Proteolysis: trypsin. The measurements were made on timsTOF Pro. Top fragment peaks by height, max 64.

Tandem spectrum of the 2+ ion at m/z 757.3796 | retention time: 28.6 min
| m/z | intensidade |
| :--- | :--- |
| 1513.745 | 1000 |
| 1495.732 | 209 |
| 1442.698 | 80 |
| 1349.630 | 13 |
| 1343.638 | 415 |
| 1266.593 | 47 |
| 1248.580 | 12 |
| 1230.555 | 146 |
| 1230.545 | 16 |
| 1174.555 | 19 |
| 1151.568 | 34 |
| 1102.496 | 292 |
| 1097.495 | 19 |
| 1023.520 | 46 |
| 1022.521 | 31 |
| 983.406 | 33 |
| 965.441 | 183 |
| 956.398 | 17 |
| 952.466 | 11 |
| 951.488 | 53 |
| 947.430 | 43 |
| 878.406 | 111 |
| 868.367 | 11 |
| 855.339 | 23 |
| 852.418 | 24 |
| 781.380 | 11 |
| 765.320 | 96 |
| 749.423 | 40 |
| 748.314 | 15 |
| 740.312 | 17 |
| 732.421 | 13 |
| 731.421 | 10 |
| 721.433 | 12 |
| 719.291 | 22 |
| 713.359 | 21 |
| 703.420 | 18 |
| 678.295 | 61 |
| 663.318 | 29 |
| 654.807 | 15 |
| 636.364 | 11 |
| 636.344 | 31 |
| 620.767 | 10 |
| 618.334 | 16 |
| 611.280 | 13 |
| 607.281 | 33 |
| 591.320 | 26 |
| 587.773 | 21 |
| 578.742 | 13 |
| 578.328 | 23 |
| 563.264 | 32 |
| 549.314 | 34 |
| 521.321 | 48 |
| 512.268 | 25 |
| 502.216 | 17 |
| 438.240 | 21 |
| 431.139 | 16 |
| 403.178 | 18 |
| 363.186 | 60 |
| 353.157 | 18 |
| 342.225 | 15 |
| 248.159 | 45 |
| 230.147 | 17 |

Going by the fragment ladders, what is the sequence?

Precursor record: m/z 757.3796 | charge 2+ | neutral mass 1512.745 Da.

y fragments, read from the C-terminus, starting with one water and one proton (19.018):
y2 248.159: +229.141 = tentatively K + T, order unknown
y3 363.186: +115.027 = D
y5 563.264: +200.078 = tentatively A + E, order unknown
y6 678.295: +115.031 = D
y7 765.320: +87.025 = S
y8 878.406: +113.086 = L/I
y9 965.441: +87.035 = S
y10 1102.496: +137.055 = H
y ion 1230.555: +128.059 = tentatively Q, or A + G, order unknown
y ion 1343.638: +113.083 = L/I
y ion 1442.698: +99.060 = V
Spacing between the final y ion and MH+: 71.05 = A

The b ions, taken from the N-terminus, build up from a proton (1.007):
b ion 549.314: +548.307 = a gap of unknown composition
b ion 636.344: +87.030 = S
b ion 749.423: +113.079 = L/I
b ion 951.488: +202.065 = tentatively A + M, or D + S, order unknown
b ion 1022.521: +71.033 = A
b ion 1151.568: +129.047 = E
b ion 1266.593: +115.025 = D
Subtract the last b ion from the whole peptide (MH+, less water): 229.15 = tentatively K + T, order unknown

Result: AVL{128.059}HSLSDAED{229.141}, incomplete where a mass is shown. Read L as L or I.

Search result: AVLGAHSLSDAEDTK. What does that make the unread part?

GA weighs 128.059, for the gap of 128.059.
TK weighs 229.143, for the gap of 229.141.
The peptide's calculated mass is 1512.742 Da.

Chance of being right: 99%
Assignments:
y2-H2O: 230.147
y2: 248.159
int GAHS: 353.157
y3: 363.186
int SLSD: 403.178
int DAED: 431.139
a6: 521.321
b6: 549.314
y5: 563.264
b7-H2O: 618.334
b7: 636.344
y13-H2O 2+: 663.318
y6: 678.295
a8: 721.433
b8-H2O: 731.421
b8: 749.423
y7: 765.320
y8: 878.406
y9-H2O: 947.430
b10: 951.488
y9: 965.441
b11: 1022.521
y10: 1102.496
b12: 1151.568
y12: 1230.555
b13-H2O: 1248.580
b13: 1266.593
y13: 1343.638
b14-H2O: 1349.630
y14: 1442.698
prec: 1513.745